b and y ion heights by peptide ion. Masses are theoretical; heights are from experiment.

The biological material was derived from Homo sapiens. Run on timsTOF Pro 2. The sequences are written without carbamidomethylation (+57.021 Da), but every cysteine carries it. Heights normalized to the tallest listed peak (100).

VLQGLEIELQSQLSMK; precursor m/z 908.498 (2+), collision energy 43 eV
```
(365.185,100) y3
(398.240,59) b4
(478.269,87) y4
(511.324,57) b5
(606.328,55) y5
(693.360,51) y6
(882.493,51) b8
(934.503,15) y8
(1063.545,60) y9
(1176.629,33) y10
(1305.672,29) y11
(1475.777,77) y13
```

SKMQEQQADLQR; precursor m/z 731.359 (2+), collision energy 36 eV
```
(347.175,86) b3
(416.262,100) y3
(475.233,62) b4
(531.289,14) y4
(602.326,90) y5
(730.384,35) y6
(732.334,51) b6
(858.443,28) y7
(860.393,31) b7
(987.485,40) y8
(1046.457,31) b9
(1115.544,35) y9
(1246.584,57) y10
```

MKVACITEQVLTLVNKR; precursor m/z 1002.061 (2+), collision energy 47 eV
```
(516.325,38) y4
(629.409,100) y5
(703.363,38) b6
(843.541,15) y7
(1300.758,83) y11
(1413.842,37) y12
```

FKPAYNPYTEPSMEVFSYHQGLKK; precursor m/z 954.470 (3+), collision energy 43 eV
```
(275.208,32) y2
(276.171,89) b2
(388.292,100) y3
(444.261,63) b4
(445.313,49) y4
(480.767,63) y8^2
(554.301,14) y9^2
(573.372,14) y5
(603.835,58) y10^2
(606.290,70) b10^2
(607.324,25) b5
(710.431,53) y6
(721.367,25) b6
(818.420,49) b7
(825.919,62) y14^2
(828.374,33) b14^2
(873.494,15) y7
(877.908,32) b15^2
(890.440,30) y15^2
(960.526,12) y8
(981.483,37) b8
(1022.496,25) y17^2
(1071.022,12) y18^2
(1082.531,93) b9
(1107.595,15) y9
(1128.044,27) y19^2
(1145.020,14) b19^2
(1211.573,46) b10
(1293.620,77) y22^2
(1294.102,81) b22^2
(1358.149,42) b23^2
(1650.831,12) y14
(1655.741,38) b14
```

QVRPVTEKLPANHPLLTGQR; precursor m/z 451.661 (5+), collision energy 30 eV
```
(360.199,44) y3
(384.235,19) b3
(461.247,98) y4
(574.331,90) y5
(687.415,42) y6
(784.439,46) b14^2
(784.468,100) y7
(921.526,46) y8
```

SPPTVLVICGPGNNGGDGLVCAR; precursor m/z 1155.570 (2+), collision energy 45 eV
```
(406.187,54) y3
(482.261,57) b5
(505.255,17) y4
(595.345,67) b6
(618.339,100) y5
(675.361,44) y6
(694.413,73) b7
(790.388,97) y7
(807.497,17) b8
(904.431,16) y9
(967.528,65) b9
(1024.550,90) b10
(1286.591,38) y13
(1343.612,19) y14
(1503.643,16) y15
(1616.727,60) y16
```

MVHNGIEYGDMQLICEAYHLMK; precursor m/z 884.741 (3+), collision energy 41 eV
```
(278.153,19) y2
(346.183,2) y5^2
(368.175,28) b3
(381.702,9) y6^2
(391.187,16) b7^2
(391.237,22) y3
(446.223,9) y7^2
(472.718,17) b8^2
(482.218,41) b4
(501.229,14) b9^2
(526.239,36) y8^2
(528.296,44) y4
(539.240,16) b5
(558.743,53) b10^2
(582.781,26) y9^2
(624.263,17) b11^2
(639.323,23) y10^2
(652.324,29) b6
(688.292,30) b12^2
(691.360,27) y5
(703.352,11) y11^2
(744.834,18) b13^2
(762.397,41) y6
(768.872,15) y12^2
(781.366,30) b7
(801.376,2) b14^2
(826.386,10) y13^2
(854.896,18) y14^2
(881.391,5) b15^2
(891.439,41) y7
(936.428,2) y15^2
(944.429,8) b8
(1000.949,13) y16^2
(1001.451,21) b9
(1051.470,100) y8
(1062.963,9) b18^2
(1086.002,8) y18^2
(1116.478,24) b10
(1131.492,2) b19^2
(1143.024,27) y19^2
(1164.554,42) y9
(1188.035,8) b20^2
(1211.553,14) y20^2
(1247.518,23) b11
(1253.555,13) b21^2
(1277.638,22) y10
(1375.577,14) b12
(1405.697,5) y11
(1488.661,8) b13
(1601.745,6) b14
```

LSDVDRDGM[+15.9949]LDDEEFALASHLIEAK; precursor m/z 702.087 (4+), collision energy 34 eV
```
(218.150,85) y2
(503.219,100) b9^2
(526.809,98) y10^2
(573.361,82) y5
(600.343,79) y11^2
(617.274,78) b11^2
(710.420,19) y6
(1052.610,15) y10
(1199.678,40) y11
```